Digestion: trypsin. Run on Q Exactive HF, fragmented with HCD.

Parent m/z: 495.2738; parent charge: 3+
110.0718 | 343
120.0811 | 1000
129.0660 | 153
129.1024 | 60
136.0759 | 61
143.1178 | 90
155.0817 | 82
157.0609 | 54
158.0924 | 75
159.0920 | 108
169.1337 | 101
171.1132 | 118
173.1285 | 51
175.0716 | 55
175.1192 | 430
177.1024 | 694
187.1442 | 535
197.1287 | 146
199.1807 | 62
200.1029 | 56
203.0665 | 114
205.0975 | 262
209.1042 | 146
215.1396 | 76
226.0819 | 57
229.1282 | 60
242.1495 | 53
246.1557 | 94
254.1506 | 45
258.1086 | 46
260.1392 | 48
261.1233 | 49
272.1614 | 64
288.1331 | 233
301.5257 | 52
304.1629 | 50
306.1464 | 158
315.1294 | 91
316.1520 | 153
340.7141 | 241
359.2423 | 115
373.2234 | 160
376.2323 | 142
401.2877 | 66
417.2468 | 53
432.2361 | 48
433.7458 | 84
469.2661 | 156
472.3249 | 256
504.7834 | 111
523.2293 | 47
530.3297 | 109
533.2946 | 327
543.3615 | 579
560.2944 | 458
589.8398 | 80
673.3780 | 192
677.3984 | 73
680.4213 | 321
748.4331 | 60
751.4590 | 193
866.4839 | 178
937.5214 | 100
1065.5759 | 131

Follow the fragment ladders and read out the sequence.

Precursor m/z = 495.2738, charge = 3+, neutral mass = 1482.800 Da.

y series, read from the C-terminus, starting from water plus a proton (19.018):
y1 175.1192: +156.1014 = R
y2 246.1557: +71.0365 = A
y3 359.2423: +113.0866 = L/I
y4 472.3249: +113.0826 = L/I
y5 543.3615: +71.0366 = A
y6 680.4213: +137.0598 = H
y7 751.4590: +71.0377 = A
y8 866.4839: +115.0249 = D
y9 937.5214: +71.0375 = A
y? 1065.5759: +128.0545 = a gap that fits Q, or A + G (order open)
How far from the last y ion to MH+? 418.23 = a gap of unknown composition

b series, N-terminal residue first, counted from a proton (1.007):
b2 205.0975: +204.0902 = a gap that fits F + G (order open)
b3 306.1464: +101.0489 = T

Given the precursor mass, the b ion at 306.1464 and the y ion at 1065.5759 break bonds that are 113.09 apart: L/I

From these steps alone: {204.0902}TL{128.0545}ADAHALLAR. L is written for L/I.

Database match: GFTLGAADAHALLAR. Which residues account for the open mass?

GF accounts for the 204.0902 gap (calc. 204.090).
GA accounts for the 128.0545 gap (calc. 128.059).
Whole peptide: calculated 1482.794 Da, measured 1482.800.

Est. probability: 99%
Peak annotations: 110.0718 imm H, 120.0811 imm F, 129.0660 internal GA, 143.1178 internal LG-CO, 158.0924 y1-NH3, 171.1132 internal LG, 175.1192 y1, 177.1024 a2, 187.1442 internal TL-CO, 197.1287 internal TL-H2O, 200.1029 internal GAA, 205.0975 b2, 209.1042 internal AH, 215.1396 internal TL, 229.1282 y2-NH3, 242.1495 internal LGA, 246.1557 y2, 254.1506 internal TLG-H2O, 258.1086 internal AAD, 272.1614 internal TLG, 288.1331 b3-H2O, 306.1464 b3, 315.1294 internal GAAD, 340.7141 y6++, 359.2423 y3, 376.2323 y7++, 433.7458 y8++, 469.2661 y9++, 472.3249 y4, 504.7834 y10++, 533.2946 y11++, 543.3615 y5, 589.8398 y12++, 680.4213 y6, 751.4590 y7, 866.4839 y8, 937.5214 y9, 1065.5759 y11
Likely interfering peptide: SDLLGAWAR [z=2] - 203.0665 b2, 316.1520 b3, 432.2361 y3, 560.2944 y5, 673.3780 y6